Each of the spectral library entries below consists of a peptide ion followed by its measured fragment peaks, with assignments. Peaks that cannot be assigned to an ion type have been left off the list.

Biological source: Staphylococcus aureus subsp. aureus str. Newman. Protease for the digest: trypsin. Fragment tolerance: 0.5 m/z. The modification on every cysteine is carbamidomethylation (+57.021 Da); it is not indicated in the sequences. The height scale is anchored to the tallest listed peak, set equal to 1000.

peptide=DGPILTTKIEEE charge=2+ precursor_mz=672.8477
259.0 (175) [y2-H2O]
277.1 (101) [y2]
383.2 (139) [b4]
388.3 (105) [y3-H2O]
496.3 (446) [b5]
586.8 (313) [y10++]
597.4 (183) [b6]
599.4 (455) [b11++]
647.4 (180) [y5]
663.7 (736) [parent-H2O++]
748.4 (390) [y6]
826.4 (118) [b8]
849.5 (1000) [y7]
939.6 (466) [b9]
944.5 (132) [y8-H2O]
962.5 (590) [y8]
1068.7 (640) [b10]
1197.7 (343) [b11]
Probability correct: 0.99

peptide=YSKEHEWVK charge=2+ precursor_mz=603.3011
246.2 (59) [y2]
379.3 (47) [b3]
432.2 (195) [y3]
478.3 (448) [y7++]
490.2 (72) [b4-H2O]
508.2 (198) [b4]
521.7 (547) [y8++]
530.2 (217) [b8++]
561.3 (161) [y4]
594.3 (1000) [parent-H2O++]
645.3 (85) [b5]
681.4 (56) [y5-NH3]
698.4 (422) [y5]
699.3 (60) [y5 M+1]
774.3 (207) [b6]
809.4 (125) [y6-H2O]
827.4 (504) [y6]
828.5 (85) [y6 M+1]
955.5 (162) [y7]
960.4 (147) [b7]
1059.5 (501) [b8]
1060.6 (88) [b8 M+1]
Probability correct: 0.99

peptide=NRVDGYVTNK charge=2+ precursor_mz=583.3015
261.2 (92) [y2]
362.2 (242) [y3]
461.3 (98) [y4]
485.3 (677) [b4]
486.4 (83) [b4 M+1]
542.3 (130) [b5]
574.2 (885) [parent-H2O++]
681.4 (492) [y6]
682.4 (102) [y6 M+1]
705.4 (426) [b6]
706.5 (98) [b6 M+1]
776.5 (196) [a7]
796.5 (83) [y7]
804.5 (1000) [b7]
805.5 (239) [b7 M+1]
895.6 (100) [y8]
905.6 (378) [b8]
906.6 (129) [b8 M+1]
1019.6 (300) [b9]
Probability correct: 0.99

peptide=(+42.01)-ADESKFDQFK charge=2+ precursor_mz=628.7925
294.2 (138) [y2]
404.3 (235) [y3-H2O]
405.2 (260) [y3-NH3]
422.2 (231) [y3]
445.2 (158) [b4]
450.3 (368) [y7++]
514.9 (375) [y8++]
537.4 (259) [y4]
572.3 (723) [y9++]
619.6 (1000) [parent-H2O++]
684.3 (911) [y5]
685.5 (163) [y5 M+1]
702.3 (105) [b6-H2O]
720.3 (229) [b6]
812.4 (448) [y6]
813.5 (183) [y6 M+1]
835.4 (608) [b7]
836.4 (147) [b7 M+1]
899.6 (521) [y7]
Probability correct: 0.99